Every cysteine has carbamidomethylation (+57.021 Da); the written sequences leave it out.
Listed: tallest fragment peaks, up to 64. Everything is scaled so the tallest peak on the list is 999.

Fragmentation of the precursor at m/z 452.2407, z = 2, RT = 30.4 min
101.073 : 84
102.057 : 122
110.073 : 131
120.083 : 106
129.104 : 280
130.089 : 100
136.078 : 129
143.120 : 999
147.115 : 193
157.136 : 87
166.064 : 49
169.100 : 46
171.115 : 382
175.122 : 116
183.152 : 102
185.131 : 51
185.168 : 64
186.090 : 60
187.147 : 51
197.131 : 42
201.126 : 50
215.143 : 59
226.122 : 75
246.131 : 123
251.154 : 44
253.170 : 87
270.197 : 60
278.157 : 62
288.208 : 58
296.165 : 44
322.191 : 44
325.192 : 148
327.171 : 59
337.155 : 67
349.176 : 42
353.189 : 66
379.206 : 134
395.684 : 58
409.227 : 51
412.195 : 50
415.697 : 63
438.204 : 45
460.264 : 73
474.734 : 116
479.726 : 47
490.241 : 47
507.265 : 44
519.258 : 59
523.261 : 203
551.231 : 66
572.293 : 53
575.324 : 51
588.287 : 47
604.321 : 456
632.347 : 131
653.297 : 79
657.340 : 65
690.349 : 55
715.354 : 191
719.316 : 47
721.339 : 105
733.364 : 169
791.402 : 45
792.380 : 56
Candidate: GIEPQTMK
ID confidence: confident, 99%
Elemental formula: C38H66N10O13S
Monoisotopic mass: 902.4532 Da
Precursor mass error: +15.1 ppm
Explained intensity: 49%
Organism: Brochothrix thermosphacta
Order taken from the database: G1-I2
Labelled peaks: 147.115 y1 +K, 278.157 y2 +M, 379.206 y3 +T, 507.265 y4 +Q, 604.321 y5 +P, 733.364 y6 +E, 171.115 b2 +GI, 129.104 y1-H2O, 130.089 y1-NH3, 490.241 y4-NH3, 715.354 y6-H2O, 143.120 a2, 226.122 internal PQ, 327.171 internal PQT, 101.073 imm. Q, 102.057 imm. E

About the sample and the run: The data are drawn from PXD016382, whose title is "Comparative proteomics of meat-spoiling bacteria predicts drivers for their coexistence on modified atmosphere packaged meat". Cells lysed in 8 M urea by bead beating, reduced (DTT), alkylated (chloroacetamide), trypsin digested, desalted; nanoLC C18 50 min gradient on Q Exactive HF-X, DDA, HCD, positive mode, label-free quantification. Sample details: material: bacterial cells; medium: meat simulation medium; time: exponential growth phase. The digest was prepared with trypsin. Spectra were acquired by HCD fragmentation; the instrument was Q Exactive HF-X.